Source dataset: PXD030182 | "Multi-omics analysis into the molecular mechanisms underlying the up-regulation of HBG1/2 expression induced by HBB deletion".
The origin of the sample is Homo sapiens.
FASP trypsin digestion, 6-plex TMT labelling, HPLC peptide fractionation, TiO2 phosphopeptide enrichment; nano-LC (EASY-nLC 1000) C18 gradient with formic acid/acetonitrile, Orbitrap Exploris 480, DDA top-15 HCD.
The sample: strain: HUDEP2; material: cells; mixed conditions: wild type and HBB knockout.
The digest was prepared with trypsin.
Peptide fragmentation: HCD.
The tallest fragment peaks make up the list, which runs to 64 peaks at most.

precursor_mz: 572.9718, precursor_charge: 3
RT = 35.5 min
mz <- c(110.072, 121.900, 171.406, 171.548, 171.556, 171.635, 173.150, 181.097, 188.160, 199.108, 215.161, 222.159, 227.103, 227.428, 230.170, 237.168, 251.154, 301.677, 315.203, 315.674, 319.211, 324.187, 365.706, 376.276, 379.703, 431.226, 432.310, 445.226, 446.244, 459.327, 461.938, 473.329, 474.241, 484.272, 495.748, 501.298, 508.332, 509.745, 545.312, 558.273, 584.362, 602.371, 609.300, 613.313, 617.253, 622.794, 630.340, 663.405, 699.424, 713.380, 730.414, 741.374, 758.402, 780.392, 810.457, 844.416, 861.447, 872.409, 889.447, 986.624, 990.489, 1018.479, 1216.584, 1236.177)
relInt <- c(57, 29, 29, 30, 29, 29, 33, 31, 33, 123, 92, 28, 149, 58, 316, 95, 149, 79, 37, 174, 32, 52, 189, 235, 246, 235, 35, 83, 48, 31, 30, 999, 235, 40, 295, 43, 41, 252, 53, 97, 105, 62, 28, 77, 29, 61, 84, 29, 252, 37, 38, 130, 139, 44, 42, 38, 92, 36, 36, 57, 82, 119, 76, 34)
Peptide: [TMT6plex]-RDEQMEPEPK[TMT6plex]
Assignment confidence: almost certain
Modified residues: a TMT 6/10/11-plex tag on the N-terminus and a TMT 6/10/11-plex tag on K10
Theoretical neutral mass: 1715.8918 Da
Explained intensity: 65%
Bond coverage: 8 of 9
Source protein: Pentatricopeptide repeat-containing protein 1, mitochondrial (PTCD1, O75127)
Residues: 118-127
Residues whose order the peaks leave open: R1-D2
Fragment matches: 199.108 internal EP-CO, 227.103 internal EP, 230.170 intact tag, 237.168 y2^2, 251.154 b2^2, 315.674 b3^2, 376.276 y1, 379.703 b4^2, 445.226 b5^2, 473.329 y2, 484.272 b2-NH3, 501.298 b2, 509.745 b6^2, 558.273 b7^2, 584.362 y3-H2O, 602.371 y3, 613.313 b3-NH3, 622.794 b8^2, 630.340 b3, 699.424 y4, 741.374 b4-NH3, 758.402 b4, 810.457 y5-H2O, 861.447 a5, 872.409 b5-NH3, 889.447 b5, 990.489 a6, 1018.479 b6